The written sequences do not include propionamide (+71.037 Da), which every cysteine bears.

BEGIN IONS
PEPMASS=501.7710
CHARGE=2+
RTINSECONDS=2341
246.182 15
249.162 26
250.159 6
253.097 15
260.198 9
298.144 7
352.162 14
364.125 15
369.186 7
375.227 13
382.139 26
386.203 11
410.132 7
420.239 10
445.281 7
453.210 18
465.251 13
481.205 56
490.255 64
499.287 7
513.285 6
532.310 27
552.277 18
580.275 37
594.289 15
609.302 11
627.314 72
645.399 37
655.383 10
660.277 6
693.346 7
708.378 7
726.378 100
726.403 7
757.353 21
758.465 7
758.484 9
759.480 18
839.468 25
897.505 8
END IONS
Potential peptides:
  YIVHDEVK - 99%
Matched intensity: 64%; Cleavages seen: 6 of 7; Species: Homo sapiens; Termini: one end was not made by the enzyme; Order not fixed by the main ion series: V7-K8
Fragment annotation:
246.18 y2
375.23 y3
490.26 y4
627.31 y5
726.38 y6
839.47 y7
420.24 y7++
513.29 b4
757.35 b6
609.30 y5-H2O
708.38 y6-H2O
249.16 a2
253.10 internal HD
352.16 internal VHD
364.13 internal HDE-H2O
382.14 internal HDE
465.25 internal IVHD
481.21 internal VHDE

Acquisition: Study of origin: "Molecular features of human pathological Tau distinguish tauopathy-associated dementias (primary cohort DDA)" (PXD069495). Organism of origin: Homo sapiens. Enzyme: trypsin. The data come from timsTOF Pro.